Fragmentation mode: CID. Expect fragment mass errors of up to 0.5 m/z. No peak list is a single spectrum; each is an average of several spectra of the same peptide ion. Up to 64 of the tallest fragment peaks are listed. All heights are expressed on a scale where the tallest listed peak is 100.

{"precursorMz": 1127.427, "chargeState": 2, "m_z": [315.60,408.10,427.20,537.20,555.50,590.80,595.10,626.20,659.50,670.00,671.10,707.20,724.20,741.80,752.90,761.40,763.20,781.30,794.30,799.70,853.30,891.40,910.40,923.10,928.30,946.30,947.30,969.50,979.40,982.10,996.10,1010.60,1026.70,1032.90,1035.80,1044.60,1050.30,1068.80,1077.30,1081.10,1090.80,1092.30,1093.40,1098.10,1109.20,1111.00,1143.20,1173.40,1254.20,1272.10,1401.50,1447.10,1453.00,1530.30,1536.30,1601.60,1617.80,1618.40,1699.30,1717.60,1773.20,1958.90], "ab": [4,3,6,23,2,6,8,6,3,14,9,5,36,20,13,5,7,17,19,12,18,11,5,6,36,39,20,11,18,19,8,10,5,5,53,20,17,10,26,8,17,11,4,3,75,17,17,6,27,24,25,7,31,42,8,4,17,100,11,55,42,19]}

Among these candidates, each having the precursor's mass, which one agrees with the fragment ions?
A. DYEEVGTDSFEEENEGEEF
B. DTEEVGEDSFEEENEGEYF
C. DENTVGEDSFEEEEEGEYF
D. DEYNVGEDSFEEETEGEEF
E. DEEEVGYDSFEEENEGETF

Option: A; peptide: DYEEVGTDSFEEENEGEEF.

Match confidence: 99%
Peak assignments:
ion	m/z
b3	408.10
b4	537.20
y6-NH3	707.20
y6	724.20
b7	794.30
y7	853.30
b8-H2O	891.40
y8	982.10
b9	996.10
b10	1143.20
b12	1401.50
b13	1530.30
y14-NH3	1601.60
y14	1618.40
y15	1717.60